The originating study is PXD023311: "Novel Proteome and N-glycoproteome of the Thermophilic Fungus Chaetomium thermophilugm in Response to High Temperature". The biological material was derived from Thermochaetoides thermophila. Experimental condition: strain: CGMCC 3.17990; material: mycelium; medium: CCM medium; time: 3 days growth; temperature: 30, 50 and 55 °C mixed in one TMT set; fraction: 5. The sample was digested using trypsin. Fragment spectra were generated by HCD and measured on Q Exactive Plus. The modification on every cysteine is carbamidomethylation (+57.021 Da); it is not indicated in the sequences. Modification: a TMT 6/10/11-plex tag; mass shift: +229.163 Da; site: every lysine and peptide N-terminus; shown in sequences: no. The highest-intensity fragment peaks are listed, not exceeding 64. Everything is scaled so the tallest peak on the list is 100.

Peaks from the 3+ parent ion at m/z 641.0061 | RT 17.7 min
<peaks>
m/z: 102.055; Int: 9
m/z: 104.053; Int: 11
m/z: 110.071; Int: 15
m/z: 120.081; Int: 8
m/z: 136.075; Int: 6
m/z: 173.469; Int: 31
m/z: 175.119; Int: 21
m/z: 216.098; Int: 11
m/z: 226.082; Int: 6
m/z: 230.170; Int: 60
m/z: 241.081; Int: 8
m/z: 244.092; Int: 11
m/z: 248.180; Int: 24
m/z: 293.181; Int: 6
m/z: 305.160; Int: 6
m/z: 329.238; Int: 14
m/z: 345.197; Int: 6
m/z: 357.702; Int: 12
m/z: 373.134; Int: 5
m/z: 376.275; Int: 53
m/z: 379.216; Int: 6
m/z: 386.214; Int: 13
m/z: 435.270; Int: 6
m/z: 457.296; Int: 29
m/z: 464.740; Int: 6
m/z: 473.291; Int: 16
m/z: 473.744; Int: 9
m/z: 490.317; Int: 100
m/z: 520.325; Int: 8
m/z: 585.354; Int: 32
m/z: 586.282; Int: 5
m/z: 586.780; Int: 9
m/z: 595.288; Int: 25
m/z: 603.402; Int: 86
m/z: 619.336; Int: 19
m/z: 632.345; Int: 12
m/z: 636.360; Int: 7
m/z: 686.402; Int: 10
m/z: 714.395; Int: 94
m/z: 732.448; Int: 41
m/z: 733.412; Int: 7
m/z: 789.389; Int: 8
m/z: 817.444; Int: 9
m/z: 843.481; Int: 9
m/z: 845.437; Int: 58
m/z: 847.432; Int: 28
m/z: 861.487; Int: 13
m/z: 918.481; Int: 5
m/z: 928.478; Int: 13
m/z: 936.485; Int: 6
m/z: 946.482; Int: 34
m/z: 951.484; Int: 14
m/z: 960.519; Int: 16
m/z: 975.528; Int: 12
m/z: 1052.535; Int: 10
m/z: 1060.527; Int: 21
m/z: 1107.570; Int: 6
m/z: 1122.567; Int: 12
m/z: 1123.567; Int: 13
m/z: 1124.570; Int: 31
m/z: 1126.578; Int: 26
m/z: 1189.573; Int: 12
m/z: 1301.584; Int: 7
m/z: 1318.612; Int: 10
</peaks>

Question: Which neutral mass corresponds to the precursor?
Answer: The neutral mass is 1919.996 Da, from (m/z − 1.00728) × 3.

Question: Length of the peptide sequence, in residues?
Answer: The peptide is 12 residues long.

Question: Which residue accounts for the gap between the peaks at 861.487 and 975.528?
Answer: The difference is 114.041, which corresponds to asparagine (N), residue mass 114.043.

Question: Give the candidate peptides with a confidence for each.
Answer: VQQEMTNEELNK
Reliability: 99%

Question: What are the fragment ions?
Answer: 102.055 = E immonium, 104.053 = M immonium, 216.098 = internal TN, 226.082 = internal NE-H2O, 230.170 = intact tag, 244.092 = internal NE, 329.238 = b1, 373.134 = internal NEE, 376.275 = y1, 457.296 = b2, 473.291 = y2-NH3, 490.317 = y2, 585.354 = b3, 603.402 = y3, 686.402 = a4, 714.395 = b4, 732.448 = y4, 817.444 = a5, 843.481 = y5-H2O, 845.437 = b5, 861.487 = y5, 928.478 = b6-H2O, 946.482 = b6, 975.528 = y6, 1060.527 = b7, 1189.573 = b8, 1301.584 = b9-NH3, 1318.612 = b9
Likely interfering peptide: TGTTQELFR/2 at m/z 641.35, with 175.119 = y1, 435.270 = y3, 847.432 = b6, 951.484 = y8, 960.519 = b7